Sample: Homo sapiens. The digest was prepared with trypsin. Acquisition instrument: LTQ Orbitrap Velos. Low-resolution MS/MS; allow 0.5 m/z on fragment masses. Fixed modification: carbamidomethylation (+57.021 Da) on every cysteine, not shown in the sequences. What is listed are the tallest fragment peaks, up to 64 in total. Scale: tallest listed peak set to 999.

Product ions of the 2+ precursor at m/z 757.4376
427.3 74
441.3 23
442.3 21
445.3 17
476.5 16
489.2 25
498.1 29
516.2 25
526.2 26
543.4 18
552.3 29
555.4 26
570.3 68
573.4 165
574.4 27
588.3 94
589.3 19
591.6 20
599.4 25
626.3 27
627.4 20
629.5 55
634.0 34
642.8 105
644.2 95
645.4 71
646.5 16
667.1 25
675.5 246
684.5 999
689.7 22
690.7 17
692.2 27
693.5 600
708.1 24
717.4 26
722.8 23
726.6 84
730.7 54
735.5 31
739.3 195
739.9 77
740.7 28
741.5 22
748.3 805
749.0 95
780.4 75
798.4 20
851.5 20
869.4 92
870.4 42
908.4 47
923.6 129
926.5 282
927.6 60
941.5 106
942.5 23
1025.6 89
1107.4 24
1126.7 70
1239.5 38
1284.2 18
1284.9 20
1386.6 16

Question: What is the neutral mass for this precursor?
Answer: The neutral mass is 1512.861 Da, from (m/z − 1.00728) × 2.

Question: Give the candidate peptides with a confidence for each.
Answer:
1. KTSATVGPKAPSGGKK (high)

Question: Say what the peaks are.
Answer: 489.2 b5 | 570.3 b6-H2O | 573.4 y6 | 574.4 y6 iso1 | 588.3 b6 | 589.3 b6 iso1 | 599.4 y13 2+ | 626.3 y7-H2O | 642.8 y14 2+ | 644.2 y7 | 675.5 b15-H2O 2+ | 684.5 b15 2+ or y15-H2O 2+ | 693.5 y15 2+ | 748.3 precursor-H2O 2+ | 851.5 y9-H2O | 869.4 y9 | 908.4 y10-H2O | 923.6 b10-H2O | 926.5 y10 | 927.6 y10 iso1 | 941.5 b10 | 942.5 b10 iso1 | 1025.6 y11 | 1126.7 y12

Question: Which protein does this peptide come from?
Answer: Histone H2AX (H2AX, P16104), residues 120 to 135.

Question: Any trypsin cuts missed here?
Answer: 3, C-terminal to K1, K9 and K15.

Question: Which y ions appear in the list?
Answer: y6, y7, y9, y10, y11, y12, y13, y14 and y15.